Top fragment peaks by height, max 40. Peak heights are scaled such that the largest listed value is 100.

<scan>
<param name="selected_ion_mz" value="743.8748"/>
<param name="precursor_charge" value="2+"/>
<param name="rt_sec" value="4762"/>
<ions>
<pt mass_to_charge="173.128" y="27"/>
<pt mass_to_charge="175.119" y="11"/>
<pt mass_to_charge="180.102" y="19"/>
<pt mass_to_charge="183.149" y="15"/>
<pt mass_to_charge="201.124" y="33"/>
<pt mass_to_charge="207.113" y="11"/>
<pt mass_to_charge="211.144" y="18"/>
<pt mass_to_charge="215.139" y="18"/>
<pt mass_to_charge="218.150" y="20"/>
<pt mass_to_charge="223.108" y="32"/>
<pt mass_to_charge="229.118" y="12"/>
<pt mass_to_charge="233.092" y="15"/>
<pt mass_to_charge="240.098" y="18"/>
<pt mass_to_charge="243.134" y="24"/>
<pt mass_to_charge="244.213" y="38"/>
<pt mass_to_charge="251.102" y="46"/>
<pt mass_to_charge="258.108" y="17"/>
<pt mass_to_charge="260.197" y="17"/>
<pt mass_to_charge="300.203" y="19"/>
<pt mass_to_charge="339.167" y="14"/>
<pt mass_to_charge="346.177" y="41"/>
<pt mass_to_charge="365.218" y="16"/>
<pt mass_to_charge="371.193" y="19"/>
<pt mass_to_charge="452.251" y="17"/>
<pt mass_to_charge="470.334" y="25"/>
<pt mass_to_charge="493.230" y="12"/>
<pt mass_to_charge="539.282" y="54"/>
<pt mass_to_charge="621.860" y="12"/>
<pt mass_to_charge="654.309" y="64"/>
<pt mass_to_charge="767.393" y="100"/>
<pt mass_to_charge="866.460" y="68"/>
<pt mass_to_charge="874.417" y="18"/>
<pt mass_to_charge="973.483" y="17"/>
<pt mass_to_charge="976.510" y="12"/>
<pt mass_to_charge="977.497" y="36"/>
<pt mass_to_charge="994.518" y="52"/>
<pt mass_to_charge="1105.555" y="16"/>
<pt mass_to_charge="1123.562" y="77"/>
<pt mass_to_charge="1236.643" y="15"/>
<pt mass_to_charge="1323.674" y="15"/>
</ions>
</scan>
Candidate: YSIEQVIDSSFAK
Est. probability: 99%
Also possible: none close
Modifications: none | Formula: C67H103N15O23 | Calculated monoisotopic mass: 1485.7351 Da | Mass error: -0.1 ppm | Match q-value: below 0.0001 | Species: Entamoeba histolytica | Neutral mass: 1485.735 Da | Order not fixed by the main ion series: A12-K13
Marked peaks:
* 218.150 = y2
* 365.218 = y3
* 452.251 = y4
* 539.282 = y5
* 654.309 = y6
* 767.393 = y7
* 866.460 = y8
* 994.518 = y9
* 1123.562 = y10
* 1236.643 = y11
* 1323.674 = y12
* 251.102 = b2
* 493.230 = b4
* 201.124 = y2-NH3
* 976.510 = y9-H2O
* 977.497 = y9-NH3
* 1105.555 = y10-H2O
* 233.092 = b2-H2O
* 346.177 = b3-H2O
* 223.108 = a2
* 215.139 = internal IE-CO
* 229.118 = internal ID
* 240.098 = internal EQ-H2O
* 243.134 = internal IE
* 258.108 = internal EQ
* 371.193 = internal IEQ

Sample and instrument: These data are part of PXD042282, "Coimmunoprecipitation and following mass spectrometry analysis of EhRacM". Material from Entamoeba histolytica HM-1:IMSS was analysed. The sample: strain: HM-1:IMSS; material: trophozoites; genotype: HA-EhRacM overexpression; treatment: DSP crosslinking; medium: BIS medium; extract: anti-HA co-immunoprecipitation eluate. Proteolysis: trypsin. Measured on Orbitrap Fusion Lumos.